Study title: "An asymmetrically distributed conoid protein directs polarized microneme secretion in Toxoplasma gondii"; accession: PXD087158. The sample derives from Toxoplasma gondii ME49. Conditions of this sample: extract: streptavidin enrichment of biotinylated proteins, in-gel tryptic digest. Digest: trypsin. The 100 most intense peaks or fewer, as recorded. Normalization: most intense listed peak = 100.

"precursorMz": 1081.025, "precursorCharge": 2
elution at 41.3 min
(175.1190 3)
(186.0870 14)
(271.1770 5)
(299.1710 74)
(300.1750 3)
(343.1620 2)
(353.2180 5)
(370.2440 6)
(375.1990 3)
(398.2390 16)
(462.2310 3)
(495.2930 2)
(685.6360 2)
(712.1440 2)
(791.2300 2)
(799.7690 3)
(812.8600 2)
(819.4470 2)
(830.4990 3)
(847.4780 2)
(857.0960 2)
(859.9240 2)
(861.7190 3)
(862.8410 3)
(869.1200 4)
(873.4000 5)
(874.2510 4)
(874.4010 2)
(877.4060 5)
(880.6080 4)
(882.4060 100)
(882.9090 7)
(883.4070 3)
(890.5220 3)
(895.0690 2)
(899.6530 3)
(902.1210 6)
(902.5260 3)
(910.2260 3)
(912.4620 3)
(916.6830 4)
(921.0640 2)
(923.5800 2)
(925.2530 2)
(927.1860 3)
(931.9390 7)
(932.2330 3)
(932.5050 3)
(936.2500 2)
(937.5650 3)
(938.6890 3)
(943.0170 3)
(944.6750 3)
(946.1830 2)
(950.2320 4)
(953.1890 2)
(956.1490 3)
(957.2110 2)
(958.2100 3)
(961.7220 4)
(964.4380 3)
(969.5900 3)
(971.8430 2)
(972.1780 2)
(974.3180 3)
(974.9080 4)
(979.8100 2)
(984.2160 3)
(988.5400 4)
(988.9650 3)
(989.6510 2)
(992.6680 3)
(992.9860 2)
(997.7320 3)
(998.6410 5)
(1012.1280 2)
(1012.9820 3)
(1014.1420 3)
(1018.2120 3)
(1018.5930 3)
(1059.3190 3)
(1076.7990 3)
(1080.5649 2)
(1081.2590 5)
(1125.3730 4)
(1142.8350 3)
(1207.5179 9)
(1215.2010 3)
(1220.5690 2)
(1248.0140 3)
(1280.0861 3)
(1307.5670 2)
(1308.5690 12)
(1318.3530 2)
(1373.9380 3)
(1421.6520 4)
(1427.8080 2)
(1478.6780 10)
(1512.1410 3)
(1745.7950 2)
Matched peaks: 175.1190 [y1]; 186.0870 [b2]; 271.1770 [a3]; 299.1710 [b3]; 300.1750 [b3 13C]; 343.1620 [int(PSTG)]; 370.2440 [a4]; 375.1990 [y3]; 398.2390 [b4]; 462.2310 [y4]; 495.2930 [b5]; 873.4000 [y19-18(2+)]; 877.4060 [y9]; 882.4060 [y19(2+)]; 882.9090 [y19(2+) 13C]; 883.4070 [y19(2+) 13C2]; 931.9390 [y20(2+)]; 1207.5179 [y13]; 1308.5690 [y14]; 1421.6520 [y15]; 1478.6780 [y16]; 1745.7950 [y19-18]
Proposed sequence: ANLVPSTGLTGGSEGTGAESAER
Certainty: firm
Modifications: none | Molecular formula: C87H145N27O37 | Theoretical neutral mass: 2160.0295 Da | Bonds covered: 12 of 22 | Protein: Uncharacterized protein (TGME49_203980, S8GE08) | Residues: 1801-1823 | Neutral mass: 2160.035 Da | Order taken from the database: A1-N2, S6-T7, G11-E14, G15-E19, A21-E22